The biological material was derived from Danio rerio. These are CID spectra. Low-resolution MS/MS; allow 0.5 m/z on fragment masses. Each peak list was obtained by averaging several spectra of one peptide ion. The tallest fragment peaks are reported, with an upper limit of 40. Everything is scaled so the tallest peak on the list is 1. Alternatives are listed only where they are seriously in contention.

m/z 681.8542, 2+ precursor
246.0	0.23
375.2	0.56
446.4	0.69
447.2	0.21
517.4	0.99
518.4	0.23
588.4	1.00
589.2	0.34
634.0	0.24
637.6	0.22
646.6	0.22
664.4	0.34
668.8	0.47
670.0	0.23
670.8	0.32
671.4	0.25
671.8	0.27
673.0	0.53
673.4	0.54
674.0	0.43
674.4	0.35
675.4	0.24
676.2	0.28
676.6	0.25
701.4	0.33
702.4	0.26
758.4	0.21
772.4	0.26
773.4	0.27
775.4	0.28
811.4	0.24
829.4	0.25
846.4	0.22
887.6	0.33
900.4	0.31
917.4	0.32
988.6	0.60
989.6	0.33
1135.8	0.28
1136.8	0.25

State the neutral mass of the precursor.
M = (m/z − 1.00728) × 2 = 1361.694 Da.

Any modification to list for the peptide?
Negative.

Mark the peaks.
246.0: y2 +AR; 446.4: y4 +AE; 517.4: y5 +A; 588.4: y6 +A; 701.4: y7 +L; 772.4: y8 +A; 887.6: y9 +D; 988.6: y10 +T; 1135.8: y11 +F; 775.4: b7; 846.4: b8 +A; 917.4: b9 +A; 758.4: b7-NH3; 829.4: b8-NH3; 375.2: y3 or b3; 673.0: precursor-H2O++; 447.2: y4 M+1; 518.4: y5 M+1; 989.6: y10 M+1

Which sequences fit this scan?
{"INFTDALAAAEAR": "99%"}

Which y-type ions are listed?
y2, y4, y5, y6, y7, y8, y9, y10 and y11.

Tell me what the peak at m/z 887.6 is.
m/z 887.6 is due to y9, that is, the last 9 residues (DALAAAEAR), charge 1+.

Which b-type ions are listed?
b7, b8 and b9.